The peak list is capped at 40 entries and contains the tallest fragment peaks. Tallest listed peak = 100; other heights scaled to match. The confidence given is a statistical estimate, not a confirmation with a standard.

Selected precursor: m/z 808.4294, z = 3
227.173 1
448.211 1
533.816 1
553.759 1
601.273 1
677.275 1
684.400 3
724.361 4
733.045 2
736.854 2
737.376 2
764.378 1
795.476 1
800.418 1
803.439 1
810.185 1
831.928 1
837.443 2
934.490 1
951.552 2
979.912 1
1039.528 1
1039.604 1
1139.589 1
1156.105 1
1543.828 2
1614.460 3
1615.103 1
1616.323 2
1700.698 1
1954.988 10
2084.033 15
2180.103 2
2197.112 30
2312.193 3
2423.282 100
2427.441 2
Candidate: LLLESQEFDHFLATK(hib)FATVK
Confidence: 25%
Other contenders: LLLESQEFDHFLATKFATVK(hib) 15%
The peaks do not settle the modification site.
Measured neutral mass: 2422.266 Da
Labelled peaks for the first candidate: 2423.282 p; 2197.112 y18; 2084.033 y17; 1954.988 y16; 684.400 b6; 733.045 y18+++; 2180.103 y18-NH3; 951.552 y8; 934.490 y15++; 227.173 b2

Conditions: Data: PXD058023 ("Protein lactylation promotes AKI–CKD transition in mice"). Species: Mus musculus. Sample details: material: kidney. enzyme=trypsin. Acquisition was done on timsTOF Pro. Where isotope peaks gave a fragment's charge, it was converted to its singly charged m/z.